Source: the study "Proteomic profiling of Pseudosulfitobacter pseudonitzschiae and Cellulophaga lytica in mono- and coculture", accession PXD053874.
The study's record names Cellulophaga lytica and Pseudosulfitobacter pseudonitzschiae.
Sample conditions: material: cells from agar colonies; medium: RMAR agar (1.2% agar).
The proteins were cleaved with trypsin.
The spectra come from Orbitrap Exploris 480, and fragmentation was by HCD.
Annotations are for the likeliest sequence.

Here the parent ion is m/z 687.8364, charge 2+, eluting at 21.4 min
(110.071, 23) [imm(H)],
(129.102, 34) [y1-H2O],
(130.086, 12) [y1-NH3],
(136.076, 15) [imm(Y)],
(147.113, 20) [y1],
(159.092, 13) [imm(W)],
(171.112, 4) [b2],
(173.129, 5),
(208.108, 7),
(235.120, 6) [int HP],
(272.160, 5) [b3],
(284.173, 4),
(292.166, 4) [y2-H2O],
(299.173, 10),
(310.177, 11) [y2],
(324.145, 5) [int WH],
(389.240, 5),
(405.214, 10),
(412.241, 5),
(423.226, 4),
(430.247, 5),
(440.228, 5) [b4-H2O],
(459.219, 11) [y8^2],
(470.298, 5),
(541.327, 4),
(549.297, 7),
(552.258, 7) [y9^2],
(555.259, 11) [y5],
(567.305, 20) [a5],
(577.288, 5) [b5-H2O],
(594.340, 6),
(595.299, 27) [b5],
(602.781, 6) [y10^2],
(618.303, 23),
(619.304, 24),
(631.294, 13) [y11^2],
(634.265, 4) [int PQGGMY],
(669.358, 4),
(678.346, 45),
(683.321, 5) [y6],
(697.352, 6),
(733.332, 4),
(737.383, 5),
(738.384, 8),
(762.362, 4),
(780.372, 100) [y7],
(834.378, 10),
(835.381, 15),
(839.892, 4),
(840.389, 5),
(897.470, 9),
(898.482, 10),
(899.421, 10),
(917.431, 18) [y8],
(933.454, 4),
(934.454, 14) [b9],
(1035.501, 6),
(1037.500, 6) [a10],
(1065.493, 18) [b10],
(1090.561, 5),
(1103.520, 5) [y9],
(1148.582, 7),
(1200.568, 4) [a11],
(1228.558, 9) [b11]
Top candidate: LGTWHPQGGMYK
Confidence: 99%
Formula: C63H91N17O16S
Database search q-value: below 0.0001
Taxon: Cellulophaga lytica
Order taken from the database: none